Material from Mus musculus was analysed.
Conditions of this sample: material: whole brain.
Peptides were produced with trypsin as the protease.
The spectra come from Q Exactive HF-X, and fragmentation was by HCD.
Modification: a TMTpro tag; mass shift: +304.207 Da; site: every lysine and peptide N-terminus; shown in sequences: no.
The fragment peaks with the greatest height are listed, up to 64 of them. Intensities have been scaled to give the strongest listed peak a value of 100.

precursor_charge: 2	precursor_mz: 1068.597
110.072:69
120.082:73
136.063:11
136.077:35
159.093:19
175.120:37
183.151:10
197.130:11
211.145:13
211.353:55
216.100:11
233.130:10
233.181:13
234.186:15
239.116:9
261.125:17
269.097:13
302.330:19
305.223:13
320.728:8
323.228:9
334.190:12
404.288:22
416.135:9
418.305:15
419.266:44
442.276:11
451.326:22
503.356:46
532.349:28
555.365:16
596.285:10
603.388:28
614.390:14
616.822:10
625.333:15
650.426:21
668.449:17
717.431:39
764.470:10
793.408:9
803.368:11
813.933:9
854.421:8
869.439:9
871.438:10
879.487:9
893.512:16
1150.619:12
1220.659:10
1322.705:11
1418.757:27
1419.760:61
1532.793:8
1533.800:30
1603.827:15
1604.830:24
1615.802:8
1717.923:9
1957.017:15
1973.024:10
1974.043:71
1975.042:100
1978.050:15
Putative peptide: NIANPTAMLLSATN[Deamidated]MLR
Chance of being right: 55%
Neutral mass: 2135.179 Da
Annotation:
175.12	y1
793.41	y7
1150.62	y10
1322.71	y12
1419.76	y13
1533.80	y14
1604.83	y15
419.27	b1
532.35	b2
603.39	b3
717.43	b4
1717.92	b14